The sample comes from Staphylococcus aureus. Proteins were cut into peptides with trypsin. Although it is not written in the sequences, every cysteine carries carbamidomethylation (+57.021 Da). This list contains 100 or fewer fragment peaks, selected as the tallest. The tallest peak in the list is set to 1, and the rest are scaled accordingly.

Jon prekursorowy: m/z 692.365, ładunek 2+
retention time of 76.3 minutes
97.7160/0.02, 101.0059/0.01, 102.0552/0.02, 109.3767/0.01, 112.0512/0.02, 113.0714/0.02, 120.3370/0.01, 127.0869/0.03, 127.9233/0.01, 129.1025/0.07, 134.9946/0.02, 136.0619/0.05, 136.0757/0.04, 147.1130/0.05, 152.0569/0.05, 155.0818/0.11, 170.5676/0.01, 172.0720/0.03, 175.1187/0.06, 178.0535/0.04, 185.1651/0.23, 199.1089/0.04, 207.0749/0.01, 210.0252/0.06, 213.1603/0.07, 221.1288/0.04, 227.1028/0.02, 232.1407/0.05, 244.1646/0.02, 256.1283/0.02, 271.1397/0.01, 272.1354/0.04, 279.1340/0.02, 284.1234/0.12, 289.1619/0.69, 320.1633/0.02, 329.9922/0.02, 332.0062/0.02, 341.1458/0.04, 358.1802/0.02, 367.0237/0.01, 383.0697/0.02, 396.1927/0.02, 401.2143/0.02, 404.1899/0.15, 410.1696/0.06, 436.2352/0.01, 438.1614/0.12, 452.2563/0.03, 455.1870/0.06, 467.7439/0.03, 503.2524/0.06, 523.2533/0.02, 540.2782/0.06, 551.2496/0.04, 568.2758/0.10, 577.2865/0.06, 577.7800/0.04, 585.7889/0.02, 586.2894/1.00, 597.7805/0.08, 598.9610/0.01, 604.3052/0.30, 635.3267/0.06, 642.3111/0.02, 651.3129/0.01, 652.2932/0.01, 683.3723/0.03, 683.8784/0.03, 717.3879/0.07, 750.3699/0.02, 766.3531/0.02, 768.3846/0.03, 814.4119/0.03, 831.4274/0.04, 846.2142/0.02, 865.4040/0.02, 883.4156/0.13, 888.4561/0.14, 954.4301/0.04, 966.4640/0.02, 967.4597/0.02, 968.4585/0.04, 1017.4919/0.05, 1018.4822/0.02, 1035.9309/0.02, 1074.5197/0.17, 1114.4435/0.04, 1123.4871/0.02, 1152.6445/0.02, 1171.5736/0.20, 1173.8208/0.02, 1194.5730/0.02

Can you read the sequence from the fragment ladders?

Precursor at m/z 692.365 and 2+, hence neutral mass 1382.715 Da.

We read the y series from the C-terminus, starting from water plus a proton (19.018):
y1 175.1187: +156.1009 = R
y2 289.1619: +114.0432 = N
y3 404.1899: +115.0280 = maybe D
y4 503.2524: +99.0625 = V
y5 604.3052: +101.0528 = T
y6 717.3879: +113.0827 = L/I
y7 831.4274: +114.0395 = N
y8 888.4561: +57.0287 = G
y9 1017.4919: +129.0358 = E
y10 1074.5197: +57.0278 = G
y11 1171.5736: +97.0539 = P
Beyond the last y ion, up to the whole peptide (MH+): 212.15 = a gap that could be L/I + V

Combined: [gap 212.15]PGEGNLTV[gap 115.0280]NR. These steps give only the mass of each gap. Any L could be I.

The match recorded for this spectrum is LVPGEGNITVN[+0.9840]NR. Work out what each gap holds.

LV weighs 212.152, for the gap of 212.15.
N[+0.9840] weighs 115.027, for the gap of 115.0280.
Calculated mass 1382.715 Da; observed 1382.715 Da.

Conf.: high
Peak identities: 175.1187 is y1, 289.1619 is y2, 404.1899 is y3, 503.2524 is y4, 604.3052 is y5, 717.3879 is y6, 831.4274 is y7, 888.4561 is y8, 1017.4919 is y9, 1074.5197 is y10, 1171.5736 is y11, 586.2894 is y11^2, 213.1603 is b2, 272.1354 is y2-NH3, 814.4119 is y7-NH3, 577.2865 is y11-H2O^2, 577.7800 is y11-NH3^2, 185.1651 is a2, 127.0869 is internal-PG-CO, 155.0818 is internal-PG, 172.0720 is internal-GN, 284.1234 is internal-PGE, 341.1458 is internal-PGEG, 455.1870 is internal-PGEGN, 568.2758 is internal-PGEGNI, 102.0552 is imm. E